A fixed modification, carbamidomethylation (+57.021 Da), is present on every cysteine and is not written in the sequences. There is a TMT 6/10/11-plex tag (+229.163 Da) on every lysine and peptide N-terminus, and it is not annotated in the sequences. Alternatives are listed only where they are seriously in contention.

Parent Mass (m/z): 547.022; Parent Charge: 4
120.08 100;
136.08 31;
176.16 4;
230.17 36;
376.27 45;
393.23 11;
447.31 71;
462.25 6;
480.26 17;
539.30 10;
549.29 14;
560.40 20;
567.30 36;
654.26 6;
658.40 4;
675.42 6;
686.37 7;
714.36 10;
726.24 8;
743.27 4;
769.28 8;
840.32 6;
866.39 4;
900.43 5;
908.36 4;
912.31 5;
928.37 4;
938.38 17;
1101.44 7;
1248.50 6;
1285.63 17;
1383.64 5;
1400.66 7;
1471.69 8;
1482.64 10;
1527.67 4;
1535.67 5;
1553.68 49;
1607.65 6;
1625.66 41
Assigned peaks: {"y1 +K": 376.27, "y2 +A": 447.31, "y3 +I": 560.40, "y4 +D": 675.42, "y9": 1400.66, "y10 +A": 1471.69, "b1 +Y": 393.23, "b2 +S": 480.26, "b3 +S": 567.30, "b4 +F": 714.36, "b6 +AD(k)": 938.38, "b7 +Y": 1101.44, "b8 +F": 1248.50, "b11 +VYD": 1625.66, "y4-NH3": 658.40, "y9-NH3": 1383.64, "b2-H2O": 462.25, "b3-H2O": 549.29, "b11-H2O": 1607.65, "a3": 539.30, "a4": 686.37, "Imm-F": 120.08, "Imm-Y": 136.08, "cleaved tag": 230.17}
Best match: YSSFADYFVYDIAK + a potassium ion in place of a proton (+37.956 Da) (site open)
ID confidence: 0.90
Neutral mass: 2184.059 Da

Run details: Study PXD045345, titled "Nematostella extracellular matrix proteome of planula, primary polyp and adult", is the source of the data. This one is from Nematostella vectensis. Experimental condition: material: decellularized mesoglea (extracellular matrix). Protease used: trypsin. Instrument: Q Exactive.